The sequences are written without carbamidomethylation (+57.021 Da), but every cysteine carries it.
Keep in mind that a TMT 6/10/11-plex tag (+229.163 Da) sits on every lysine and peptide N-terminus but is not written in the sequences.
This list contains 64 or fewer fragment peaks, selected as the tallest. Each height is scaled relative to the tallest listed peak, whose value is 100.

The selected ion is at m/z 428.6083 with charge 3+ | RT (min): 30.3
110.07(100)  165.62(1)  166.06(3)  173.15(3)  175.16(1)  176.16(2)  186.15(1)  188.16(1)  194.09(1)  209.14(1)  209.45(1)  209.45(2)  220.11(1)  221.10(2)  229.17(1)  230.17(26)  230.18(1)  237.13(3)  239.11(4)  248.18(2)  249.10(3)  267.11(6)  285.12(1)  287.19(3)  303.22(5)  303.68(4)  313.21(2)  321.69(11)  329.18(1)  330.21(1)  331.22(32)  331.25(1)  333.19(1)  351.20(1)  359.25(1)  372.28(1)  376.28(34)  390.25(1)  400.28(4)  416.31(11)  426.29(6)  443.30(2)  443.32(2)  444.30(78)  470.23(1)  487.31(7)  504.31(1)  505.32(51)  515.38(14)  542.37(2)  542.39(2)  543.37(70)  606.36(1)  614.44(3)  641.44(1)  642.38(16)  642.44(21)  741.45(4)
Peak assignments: 110.07 is H immonium, 209.14 is int. VH-CO, 230.17 is whole tag, 237.13 is int. VH, 239.11 is int. HE-CO, 249.10 is int. HE-H2O, 267.11 is int. HE, 303.22 is a1, 321.69 is y3^2, 331.22 is b1, 359.25 is y1-NH3, 376.28 is y1, 390.25 is b5^2, 416.31 is a2, 426.29 is b2-H2O, 444.30 is b2, 487.31 is y2-H2O, 505.32 is y2, 515.38 is a3, 543.37 is b3, 614.44 is a4, 642.38 is y3, 642.44 is b4, 741.45 is y4
Best match: TLVVHEK
Reliability: 0.99
Mods: only the fixed ones; Formula: C53[13C]8H104N12[15N]2O15; Monoisotopic mass: 1282.8015 Da; Precursor mass error: +1.2 ppm; Explained intensity: 89%; Cleavages seen: 6 of 6; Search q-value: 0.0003; Protein: Superoxide dismutase [Cu-Zn] (SOD1, P00441); Species: Homo sapiens; Observed mass: 1282.803 Da; Residues the ladder does not order: none

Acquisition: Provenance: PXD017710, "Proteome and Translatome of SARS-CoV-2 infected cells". The material is from Homo sapiens. Experimental condition: run type: fraction series; material: cells; fraction: 5. Enzymatic digestion was performed using trypsin. Mass spectrometer: Q Exactive HF. Fragmentation method: HCD.